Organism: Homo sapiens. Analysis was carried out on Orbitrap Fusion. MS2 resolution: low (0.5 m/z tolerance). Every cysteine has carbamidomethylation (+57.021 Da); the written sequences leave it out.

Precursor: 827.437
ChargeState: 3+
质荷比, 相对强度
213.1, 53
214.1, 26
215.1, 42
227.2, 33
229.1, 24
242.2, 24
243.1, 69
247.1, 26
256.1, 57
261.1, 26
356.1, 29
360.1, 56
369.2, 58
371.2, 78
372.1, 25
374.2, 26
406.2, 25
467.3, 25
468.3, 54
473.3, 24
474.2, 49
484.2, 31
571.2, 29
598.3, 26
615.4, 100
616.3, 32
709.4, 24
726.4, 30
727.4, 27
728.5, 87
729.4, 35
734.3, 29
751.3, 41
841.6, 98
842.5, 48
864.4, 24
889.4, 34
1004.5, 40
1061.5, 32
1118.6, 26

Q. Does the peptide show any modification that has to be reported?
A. Yes, specifically a heavy SILAC label on K20.

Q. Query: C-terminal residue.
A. K, lysine.

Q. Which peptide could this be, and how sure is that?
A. LEQLNQYPDFNNYLIFVLTK[Label:13C(6)15N(2)]
Estimated confidence: 99%
Alternative assignments: none found

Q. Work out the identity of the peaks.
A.
- a2+, 215.1
- b2+, 243.1
- y2+, 256.1
- y3+, 369.2
- b3+, 371.2
- b3+ iso1, 372.1
- b4-NH3+, 467.3
- y4+, 468.3
- b4+, 484.2
- b5+, 598.3
- y5+, 615.4
- y5+ iso1, 616.3
- b6-NH3+, 709.4
- b6+, 726.4
- y6+, 728.5
- y6+ iso1, 729.4
- y7+, 841.6
- y7+ iso1, 842.5
- b7+, 889.4
- y8+, 1004.5
- y9+, 1118.6

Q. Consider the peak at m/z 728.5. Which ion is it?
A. The ion observed at m/z 728.5 is y6+. It represents the last 6 residues (IFVLTK), charge 1+.

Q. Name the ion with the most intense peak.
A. For m/z 615.4, the assignment is y5+: the last 5 residues (FVLTK), charge 1+.

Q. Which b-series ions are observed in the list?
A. b2, b3, b4, b5, b6 and b7.

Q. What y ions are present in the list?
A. y2, y3, y4, y5, y6, y7, y8 and y9.